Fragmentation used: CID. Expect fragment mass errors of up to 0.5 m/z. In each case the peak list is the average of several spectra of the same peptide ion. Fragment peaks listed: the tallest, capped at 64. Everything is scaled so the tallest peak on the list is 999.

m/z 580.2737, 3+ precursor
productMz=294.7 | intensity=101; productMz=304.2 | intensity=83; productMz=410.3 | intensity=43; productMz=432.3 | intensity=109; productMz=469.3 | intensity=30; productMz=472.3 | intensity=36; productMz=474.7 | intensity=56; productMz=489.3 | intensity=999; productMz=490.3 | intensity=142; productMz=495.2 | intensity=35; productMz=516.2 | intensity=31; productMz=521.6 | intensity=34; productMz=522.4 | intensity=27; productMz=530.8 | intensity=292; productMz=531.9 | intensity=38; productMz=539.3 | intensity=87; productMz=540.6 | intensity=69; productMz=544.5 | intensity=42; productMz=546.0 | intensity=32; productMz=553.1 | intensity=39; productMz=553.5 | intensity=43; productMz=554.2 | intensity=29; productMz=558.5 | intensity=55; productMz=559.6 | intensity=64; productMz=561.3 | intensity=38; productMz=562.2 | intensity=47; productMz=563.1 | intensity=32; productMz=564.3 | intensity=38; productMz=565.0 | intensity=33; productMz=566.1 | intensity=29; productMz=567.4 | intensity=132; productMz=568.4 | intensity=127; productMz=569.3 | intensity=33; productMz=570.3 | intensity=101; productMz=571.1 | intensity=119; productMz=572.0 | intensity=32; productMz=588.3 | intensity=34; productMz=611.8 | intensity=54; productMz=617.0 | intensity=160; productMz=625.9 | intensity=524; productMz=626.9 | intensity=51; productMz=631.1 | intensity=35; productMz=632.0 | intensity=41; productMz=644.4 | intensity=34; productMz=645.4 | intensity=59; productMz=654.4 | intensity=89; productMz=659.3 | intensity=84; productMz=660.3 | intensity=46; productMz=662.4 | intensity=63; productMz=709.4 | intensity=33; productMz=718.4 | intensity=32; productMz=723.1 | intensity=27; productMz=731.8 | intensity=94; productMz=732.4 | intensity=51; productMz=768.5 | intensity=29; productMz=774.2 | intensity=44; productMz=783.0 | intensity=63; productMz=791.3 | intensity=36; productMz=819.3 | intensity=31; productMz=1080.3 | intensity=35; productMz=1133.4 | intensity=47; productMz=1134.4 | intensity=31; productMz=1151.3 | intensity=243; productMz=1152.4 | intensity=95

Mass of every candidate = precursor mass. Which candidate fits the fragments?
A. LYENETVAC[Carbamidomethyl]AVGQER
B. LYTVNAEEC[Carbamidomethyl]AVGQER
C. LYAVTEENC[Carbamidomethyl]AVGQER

Best fit: B

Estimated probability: 99%
Explained peaks:
294.7	y5(2+)
304.2	y2
410.3	y7(2+)
432.3	y3
472.3	y4-17
489.3	y4
490.3	y4 M+1
539.3	y9(2+)
567.4	b10-18(2+)
570.3	y5-18
588.3	y5
617.0	b11-18(2+)
625.9	b11(2+)
632.0	y11(2+)
644.4	b6-18
654.4	b12(2+)
659.3	y6
660.3	y6 M+1
662.4	b6
718.4	b13(2+)
731.8	y13(2+)
783.0	b14(2+)